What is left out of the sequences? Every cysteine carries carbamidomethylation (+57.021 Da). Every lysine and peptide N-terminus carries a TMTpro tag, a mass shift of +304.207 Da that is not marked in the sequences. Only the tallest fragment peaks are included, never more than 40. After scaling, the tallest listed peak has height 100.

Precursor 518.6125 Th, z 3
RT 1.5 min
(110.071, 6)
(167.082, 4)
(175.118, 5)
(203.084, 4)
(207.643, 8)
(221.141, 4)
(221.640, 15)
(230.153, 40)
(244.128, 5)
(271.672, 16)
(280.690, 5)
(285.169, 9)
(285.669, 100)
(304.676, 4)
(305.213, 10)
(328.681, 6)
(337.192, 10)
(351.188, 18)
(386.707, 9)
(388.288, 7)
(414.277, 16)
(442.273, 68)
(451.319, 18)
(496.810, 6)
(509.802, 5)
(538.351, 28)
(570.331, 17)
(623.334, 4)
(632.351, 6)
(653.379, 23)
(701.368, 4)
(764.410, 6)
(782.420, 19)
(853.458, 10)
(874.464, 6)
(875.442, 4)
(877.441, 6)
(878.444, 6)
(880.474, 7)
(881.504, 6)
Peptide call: HQMAEDSK
Estimated confidence: very high, 99%
Modifications: only the fixed ones
Chemical formula: C53[13C]14H110N14[15N]4O21S
Calculated mass: 1552.8165 Da
Error: -0.5 ppm
Protein: Formin-binding protein 1 (FNBP1, Q96RU3)
Location: 180-187
Protein's organism: Homo sapiens
Assignments: 110.071 -> H immonium; 203.084 -> MA internal; 221.640 -> b1²⁺; 285.669 -> b2²⁺; 305.213 -> intact tag; 351.188 -> b3²⁺; 386.707 -> b4²⁺; 414.277 -> a1; 442.273 -> b1; 451.319 -> y1; 538.351 -> y2; 570.331 -> b2; 653.379 -> y3; 701.368 -> b3; 764.410 -> y4-H2O; 782.420 -> y4; 853.458 -> y5

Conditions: Organism: Homo sapiens. Recorded for this sample: run type: fraction series; material: spinal cord tissue; extract: high-pH reversed-phase peptide fraction; fraction: 60. The protease used was trypsin. MS/MS on Orbitrap Astral, fragmentation by HCD.